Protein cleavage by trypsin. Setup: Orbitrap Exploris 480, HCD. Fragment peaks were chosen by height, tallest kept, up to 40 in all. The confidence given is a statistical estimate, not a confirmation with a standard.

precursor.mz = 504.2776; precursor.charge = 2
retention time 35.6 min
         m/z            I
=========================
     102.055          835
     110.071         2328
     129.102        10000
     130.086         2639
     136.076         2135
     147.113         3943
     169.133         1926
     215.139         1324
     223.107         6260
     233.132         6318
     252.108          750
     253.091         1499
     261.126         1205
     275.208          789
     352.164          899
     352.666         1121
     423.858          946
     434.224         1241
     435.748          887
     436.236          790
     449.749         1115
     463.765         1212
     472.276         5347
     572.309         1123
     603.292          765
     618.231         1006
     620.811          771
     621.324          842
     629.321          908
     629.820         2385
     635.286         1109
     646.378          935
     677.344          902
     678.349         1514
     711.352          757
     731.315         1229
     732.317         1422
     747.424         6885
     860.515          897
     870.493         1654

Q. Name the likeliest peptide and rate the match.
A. M(ox)ITEELKK
Conf.: 99%
Other candidates: none

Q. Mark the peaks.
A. 102.055 immonium E, 129.102 y1-H2O, 130.086 y1-NH3, 147.113 y1, 233.132 a2, 261.126 b2, 275.208 y2, 472.276 precursor-CH4SO^2, 646.378 y5, 747.424 y6, 860.515 y7

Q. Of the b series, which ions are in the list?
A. b2.

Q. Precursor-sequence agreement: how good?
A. Calculated m/z 504.2757 implies an error of +3.7 ppm.

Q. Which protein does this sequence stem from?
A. Uncharacterized protein (KQP59_13015, A0AA46UFK4, Bacteroides thetaiotaomicron), residues 1 to 8 (shared; other genes: 7).